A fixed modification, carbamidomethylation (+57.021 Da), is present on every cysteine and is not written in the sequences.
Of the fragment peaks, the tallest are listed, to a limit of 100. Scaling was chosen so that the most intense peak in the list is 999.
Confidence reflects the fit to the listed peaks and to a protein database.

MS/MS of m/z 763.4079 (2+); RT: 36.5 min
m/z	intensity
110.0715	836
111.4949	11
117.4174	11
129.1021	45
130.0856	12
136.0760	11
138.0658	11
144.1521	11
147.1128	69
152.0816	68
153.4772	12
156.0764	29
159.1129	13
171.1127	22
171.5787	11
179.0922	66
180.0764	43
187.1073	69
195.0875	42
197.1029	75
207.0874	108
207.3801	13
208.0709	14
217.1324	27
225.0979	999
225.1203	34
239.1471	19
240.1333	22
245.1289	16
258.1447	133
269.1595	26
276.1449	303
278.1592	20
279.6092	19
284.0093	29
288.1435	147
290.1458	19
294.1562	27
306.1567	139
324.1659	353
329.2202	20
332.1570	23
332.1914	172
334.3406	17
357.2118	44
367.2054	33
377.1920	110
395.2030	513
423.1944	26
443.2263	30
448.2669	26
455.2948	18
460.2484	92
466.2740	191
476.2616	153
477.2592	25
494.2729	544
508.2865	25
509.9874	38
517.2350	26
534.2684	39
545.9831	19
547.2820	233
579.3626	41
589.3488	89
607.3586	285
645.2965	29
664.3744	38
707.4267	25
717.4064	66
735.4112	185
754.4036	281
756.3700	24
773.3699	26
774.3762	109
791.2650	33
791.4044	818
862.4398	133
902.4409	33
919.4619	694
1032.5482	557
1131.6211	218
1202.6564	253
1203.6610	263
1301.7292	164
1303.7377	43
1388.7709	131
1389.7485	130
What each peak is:
imm. H 110.0715
y1-H2O 129.1021
y1-NH3 130.0856
y1 147.1128
internal-SV-CO 159.1129
internal-VA 171.1127
internal-SV 187.1073
a2 197.1029
b2-H2O 207.0874
internal-PF-CO 217.1324
b2 225.0979
internal-PF 245.1289
y2-NH3 258.1447
b3-H2O 306.1567
b3 324.1659
internal-PFS 332.1570
y3 332.1914
internal-SVAV 357.2118
a4 367.2054
b4-H2O 377.1920
b4 395.2030
y4-NH3 443.2263
y4 460.2484
a5 466.2740
b5-H2O 476.2616
b5 494.2729
y5 547.2820
a6 579.3626
b6-H2O 589.3488
b6 607.3586
internal-PFSQGQ 645.2965
b7 664.3744
b8-H2O 717.4064
b8 735.4112
parent-H2O++ 754.4036
y7-NH3 774.3762
y7 791.4044
y8 862.4398
y9-NH3 902.4409
y9 919.4619
y10 1032.5482
y11 1131.6211
y12 1202.6564
y12 isotope 1203.6610
y13 1301.7292
y14 1388.7709
Best hit: HSVAVIGAPFSQGQK
How sure: 0.99
Mods: none
Calculated mass: 1524.8049 Da
Mass error: -2.4 ppm
Intensity explained: 86%
Source protein: Arginase-2, mitochondrial (ARG2, P78540)
Position in protein: 24-38
Protein's organism: Homo sapiens
Residues the ladder does not order: P9-F10, G13-Q14

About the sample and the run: Sample origin: Homo sapiens. Which fragmentation method? HCD.